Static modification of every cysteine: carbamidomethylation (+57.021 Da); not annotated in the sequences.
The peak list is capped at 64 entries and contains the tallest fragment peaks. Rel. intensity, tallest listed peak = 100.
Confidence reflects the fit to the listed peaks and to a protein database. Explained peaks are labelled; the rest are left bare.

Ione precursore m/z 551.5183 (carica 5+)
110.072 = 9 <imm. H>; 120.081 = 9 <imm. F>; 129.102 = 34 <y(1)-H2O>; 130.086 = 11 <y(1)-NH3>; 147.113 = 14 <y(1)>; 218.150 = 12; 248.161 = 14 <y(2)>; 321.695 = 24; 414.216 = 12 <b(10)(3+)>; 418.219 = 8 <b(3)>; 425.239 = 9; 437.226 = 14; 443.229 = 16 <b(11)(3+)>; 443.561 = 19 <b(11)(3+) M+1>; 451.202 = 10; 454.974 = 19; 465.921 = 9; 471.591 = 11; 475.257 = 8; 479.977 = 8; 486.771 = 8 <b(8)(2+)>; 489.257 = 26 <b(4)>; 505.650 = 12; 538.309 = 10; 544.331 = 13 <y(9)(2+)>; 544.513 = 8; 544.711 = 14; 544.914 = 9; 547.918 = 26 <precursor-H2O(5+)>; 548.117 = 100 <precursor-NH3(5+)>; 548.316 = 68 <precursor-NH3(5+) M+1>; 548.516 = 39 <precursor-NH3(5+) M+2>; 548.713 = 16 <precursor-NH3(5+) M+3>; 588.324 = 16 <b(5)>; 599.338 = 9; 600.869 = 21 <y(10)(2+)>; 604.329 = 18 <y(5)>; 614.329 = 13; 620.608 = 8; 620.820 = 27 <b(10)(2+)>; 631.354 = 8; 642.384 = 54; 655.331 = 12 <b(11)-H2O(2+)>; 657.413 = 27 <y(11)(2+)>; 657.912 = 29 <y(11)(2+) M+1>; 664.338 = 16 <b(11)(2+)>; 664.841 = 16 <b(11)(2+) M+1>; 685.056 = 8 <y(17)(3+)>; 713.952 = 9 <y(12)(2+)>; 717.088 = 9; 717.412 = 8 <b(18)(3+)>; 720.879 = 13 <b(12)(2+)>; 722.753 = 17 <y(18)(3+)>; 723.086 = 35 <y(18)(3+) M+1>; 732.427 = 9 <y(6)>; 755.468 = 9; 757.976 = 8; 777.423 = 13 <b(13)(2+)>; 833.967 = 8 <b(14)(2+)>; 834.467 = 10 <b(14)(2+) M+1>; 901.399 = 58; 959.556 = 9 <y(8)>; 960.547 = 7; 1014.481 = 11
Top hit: NRFAVLDRMHSLLIKNLKNEITK (confident, 99%)
PTMs: none | Formula: C122H209N37O33S | Monoisotopic mass: 2752.5534 Da | Species: Homo sapiens | Measured neutral mass: 2752.555 Da | Order not shown by the fragments: N1-F3, D7-R8, M9-H10, N16-L17, N19-I21

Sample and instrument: The sample is from Homo sapiens. Cleaved with trypsin. Fragmentation was carried out by HCD.